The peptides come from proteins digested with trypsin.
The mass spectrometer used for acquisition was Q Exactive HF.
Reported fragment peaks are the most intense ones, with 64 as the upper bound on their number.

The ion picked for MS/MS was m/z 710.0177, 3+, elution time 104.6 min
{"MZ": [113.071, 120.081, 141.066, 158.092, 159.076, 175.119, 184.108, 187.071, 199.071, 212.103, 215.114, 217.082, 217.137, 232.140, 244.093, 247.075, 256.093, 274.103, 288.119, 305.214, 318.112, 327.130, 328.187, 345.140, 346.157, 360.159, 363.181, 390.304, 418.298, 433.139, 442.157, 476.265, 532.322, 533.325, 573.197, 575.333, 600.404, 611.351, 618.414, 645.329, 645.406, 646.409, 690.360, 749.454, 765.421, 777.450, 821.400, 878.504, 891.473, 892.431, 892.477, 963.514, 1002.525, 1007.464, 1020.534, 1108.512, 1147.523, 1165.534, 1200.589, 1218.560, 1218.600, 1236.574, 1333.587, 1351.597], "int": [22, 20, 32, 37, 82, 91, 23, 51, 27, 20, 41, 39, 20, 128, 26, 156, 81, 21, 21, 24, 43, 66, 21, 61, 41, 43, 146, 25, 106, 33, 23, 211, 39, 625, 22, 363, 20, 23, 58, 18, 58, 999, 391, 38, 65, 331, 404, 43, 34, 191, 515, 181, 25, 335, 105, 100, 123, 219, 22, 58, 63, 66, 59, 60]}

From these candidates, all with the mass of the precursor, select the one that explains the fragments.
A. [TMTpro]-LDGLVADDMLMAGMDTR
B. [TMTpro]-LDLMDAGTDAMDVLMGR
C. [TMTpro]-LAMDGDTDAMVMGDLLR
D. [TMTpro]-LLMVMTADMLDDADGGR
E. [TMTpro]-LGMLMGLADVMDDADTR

Choice B, [TMTpro]-LDLMDAGTDAMDVLMGR.

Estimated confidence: high, 99%
Interpreted peaks: 175.12 y1 +R, 232.14 y2 +G, 363.18 y3 +M, 476.27 y4 +L, 575.33 y5 +V, 690.36 y6 +D, 821.40 y7 +M, 892.43 y8 +A, 1007.46 y9 +D, 1108.51 y10 +T, 1165.53 y11 +G, 1236.57 y12 +A, 1351.60 y13 +D, 418.30 b1 +[TMTpro]-L, 533.33 b2 +D, 646.41 b3 +L, 777.45 b4 +M, 892.48 b5 +D, 963.51 b6 +A, 1020.53 b7 +G, 158.09 y1-NH3, 215.11 y2-NH3, 346.16 y3-NH3, 1147.52 y11-H2O, 1218.56 y12-H2O, 1333.59 y13-H2O, 1002.53 b7-H2O, 1218.60 b9-H2O, 390.30 a1, 618.41 a3, 749.45 a4, 141.07 int(GT-H2O), 159.08 int(GT), 187.07 int(DA), 199.07 int(TD-H2O), 217.08 int(TD), 244.09 int(DAG), 247.08 int(MD), 256.09 int(GTD-H2O), 274.10 int(GTD), 288.12 int(TDA), 318.11 int(MDA), 328.19 int(DVL), 345.14 int(DAGT), 360.16 int(DLM), 433.14 int(DAMD), 305.21 whole tag